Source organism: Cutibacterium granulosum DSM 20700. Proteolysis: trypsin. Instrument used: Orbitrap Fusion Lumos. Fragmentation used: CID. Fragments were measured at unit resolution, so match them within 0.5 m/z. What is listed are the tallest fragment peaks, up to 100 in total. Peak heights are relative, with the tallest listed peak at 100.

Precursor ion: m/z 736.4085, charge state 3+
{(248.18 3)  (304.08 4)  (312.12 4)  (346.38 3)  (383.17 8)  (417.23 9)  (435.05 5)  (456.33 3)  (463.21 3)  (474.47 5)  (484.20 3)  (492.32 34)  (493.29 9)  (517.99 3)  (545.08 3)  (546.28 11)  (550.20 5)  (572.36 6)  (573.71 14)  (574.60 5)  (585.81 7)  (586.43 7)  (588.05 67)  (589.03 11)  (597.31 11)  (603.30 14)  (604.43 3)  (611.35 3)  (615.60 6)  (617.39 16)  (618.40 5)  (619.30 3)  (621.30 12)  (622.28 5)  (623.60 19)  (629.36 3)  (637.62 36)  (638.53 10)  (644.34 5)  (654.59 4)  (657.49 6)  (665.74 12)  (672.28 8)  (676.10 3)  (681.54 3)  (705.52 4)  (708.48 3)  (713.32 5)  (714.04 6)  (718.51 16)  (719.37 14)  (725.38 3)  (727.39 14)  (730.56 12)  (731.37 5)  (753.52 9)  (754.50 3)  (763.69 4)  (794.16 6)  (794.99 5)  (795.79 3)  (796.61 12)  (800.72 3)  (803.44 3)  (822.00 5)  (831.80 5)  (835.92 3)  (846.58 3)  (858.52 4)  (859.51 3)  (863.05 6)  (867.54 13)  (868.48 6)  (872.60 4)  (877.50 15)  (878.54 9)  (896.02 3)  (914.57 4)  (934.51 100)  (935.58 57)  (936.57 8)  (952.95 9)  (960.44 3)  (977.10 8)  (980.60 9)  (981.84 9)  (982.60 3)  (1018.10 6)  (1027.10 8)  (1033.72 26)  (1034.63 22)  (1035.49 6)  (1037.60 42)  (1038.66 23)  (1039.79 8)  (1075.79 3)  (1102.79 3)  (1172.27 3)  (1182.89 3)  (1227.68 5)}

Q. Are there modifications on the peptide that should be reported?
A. No, there is none to report.

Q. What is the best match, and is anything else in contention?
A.
1) RVPMLGVNLGHVGFLAELER, probability 0.99

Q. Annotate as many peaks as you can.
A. 304.08: y2, 417.23: y3, 484.20: b4, 546.28: y4, 585.81: y10²⁺, 588.05: b11²⁺, 597.31: b5, 617.39: y5, 618.40: y5 isotope, 637.62: b12²⁺, 665.74: b13²⁺, 753.52: b7, 754.50: b7 isotope, 867.54: b8, 868.48: b8 isotope, 877.50: y7, 878.54: y7 isotope, 896.02: b17²⁺, 934.51: y8, 935.58: y8 isotope, 952.95: b18²⁺, 980.60: b9, 1033.72: y9, 1037.60: b10, 1038.66: b10 isotope, 1227.68: y11

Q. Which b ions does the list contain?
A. b4, b5, b7, b8, b9, b10, b11, b12, b13, b17 and b18.

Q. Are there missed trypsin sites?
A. Missed cleavages: 1; C-terminal to R1.